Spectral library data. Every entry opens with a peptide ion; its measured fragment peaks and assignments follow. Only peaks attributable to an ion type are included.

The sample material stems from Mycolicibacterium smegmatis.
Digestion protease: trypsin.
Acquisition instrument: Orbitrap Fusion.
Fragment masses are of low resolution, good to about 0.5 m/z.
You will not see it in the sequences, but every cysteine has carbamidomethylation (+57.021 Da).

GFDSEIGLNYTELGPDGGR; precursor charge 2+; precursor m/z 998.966
136.1 [29][Y immonium]  175.2 [41][y1]  205.2 [28][b2]  215.2 [33][y2-NH3]  289.2 [100][y3]  320.1 [25][b3]
389.1 [23][b4-H2O]  484.2 [43][y5-NH3]  501.3 [40][y5]  518.1 [26][b5-H2O]  558.3 [47][y6]  559.3 [21][y6 13C]
671.4 [50][y7]  800.4 [23][y8]  901.6 [32][y9]  1064.5 [34][y10]  1065.5 [25][y10 13C]  1178.6 [37][y11]
1179.6 [38][b11-H2O]  1348.7 [56][y13]
Posterior probability: 0.99

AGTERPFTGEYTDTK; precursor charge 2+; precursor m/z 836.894
129.1 [40][b2]  136.1 [24][Y immonium]  147.1 [39][y1]  212.1 [6][b3-H2O]  230.1 [20][b3]  248.1 [100][y2]
341.1 [5][b4-H2O]  363.2 [17][y3]  464.3 [17][y4]  498.2 [5][b5-NH3]  515.2 [32][b5]  523.7 [11][b10++]
627.4 [7][y5]  649.0 [5][y11-H2O++]  658.2 [5][y11++]  759.4 [6][b7]  813.3 [6][y7]  828.0 [23][prec-H2O++]
860.5 [6][b8]  917.5 [9][b9]  1018.4 [7][a10]  1046.5 [41][b10]  1047.5 [12][b10 13C]  1158.6 [12][y10]
1159.5 [5][y10 13C]  1181.5 [8][a11]  1209.6 [18][b11]  1210.6 [8][b11 13C]  1282.6 [11][a12]  1310.6 [10][b12]
1425.6 [27][b13]  1426.6 [12][b13 13C]
Posterior probability: 0.99

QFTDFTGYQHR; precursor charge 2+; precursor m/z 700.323
120.2 [19][F immonium]  175.1 [79][y1]  248.2 [60][a2]  258.2 [25][b2-H2O]  259.1 [30][b2-NH3]  312.2 [39][y2]
360.1 [18][b3-NH3]  381.2 [18][y6++]  440.3 [23][y3]  474.2 [21][b4-H2O]  603.4 [18][y4]  660.3 [64][y5]
691.5 [85][prec-H2O++]  692.2 [18][prec-NH3++]  761.3 [100][y6]  762.3 [32][y6 13C]  908.5 [84][y7]  909.5 [27][y7 13C]
1023.6 [27][y8]  1024.6 [18][y8 13C]  1124.6 [81][y9]  1125.6 [27][y9 13C]
Posterior probability: 0.99